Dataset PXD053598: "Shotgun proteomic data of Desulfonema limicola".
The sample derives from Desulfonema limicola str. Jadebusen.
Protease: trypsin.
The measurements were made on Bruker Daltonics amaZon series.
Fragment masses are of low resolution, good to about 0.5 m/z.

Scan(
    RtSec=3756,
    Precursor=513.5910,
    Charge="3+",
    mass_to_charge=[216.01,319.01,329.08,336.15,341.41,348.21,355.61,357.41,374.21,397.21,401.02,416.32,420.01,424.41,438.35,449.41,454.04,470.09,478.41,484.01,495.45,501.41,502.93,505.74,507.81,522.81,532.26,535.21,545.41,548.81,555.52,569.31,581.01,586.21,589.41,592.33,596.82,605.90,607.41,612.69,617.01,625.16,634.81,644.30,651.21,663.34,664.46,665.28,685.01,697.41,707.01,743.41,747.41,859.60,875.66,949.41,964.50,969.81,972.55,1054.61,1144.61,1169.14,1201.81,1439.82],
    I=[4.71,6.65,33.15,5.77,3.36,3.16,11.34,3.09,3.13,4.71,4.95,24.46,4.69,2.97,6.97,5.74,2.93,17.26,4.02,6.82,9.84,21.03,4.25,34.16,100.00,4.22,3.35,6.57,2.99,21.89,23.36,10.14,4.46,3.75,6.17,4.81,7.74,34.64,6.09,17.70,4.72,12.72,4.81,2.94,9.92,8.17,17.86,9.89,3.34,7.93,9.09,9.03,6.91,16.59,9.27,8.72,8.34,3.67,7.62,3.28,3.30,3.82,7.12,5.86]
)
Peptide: VAGQYAEGVYATGPR (99%)
Mods: none
Chemical formula: C68H103N19O22
Calculated monoisotopic mass: 1537.7525 Da
Mass error: -0.9 ppm
From protein: Amino acid ABC transporter, substrate-binding protein (dnl_54780, A0A975GIZ1)
Protein positions: 269-283
Species: Desulfonema limicola
Precursor neutral mass: 1537.751 Da
Residues the ladder does not order: G3-Q4, Y5-A6, E7-V9, G13-R15
Fragment annotation: 329.08 y3 | 438.35 b9²⁺ | 501.41 y5 | 507.81 parent-H2O³⁺ | 555.52 b11²⁺ | 592.33 y11²⁺ | 605.90 b12²⁺ | 664.46 y6 | 665.28 y6 13C | 685.01 y13²⁺ | 875.66 b9 | 949.41 y9 | 1439.82 y14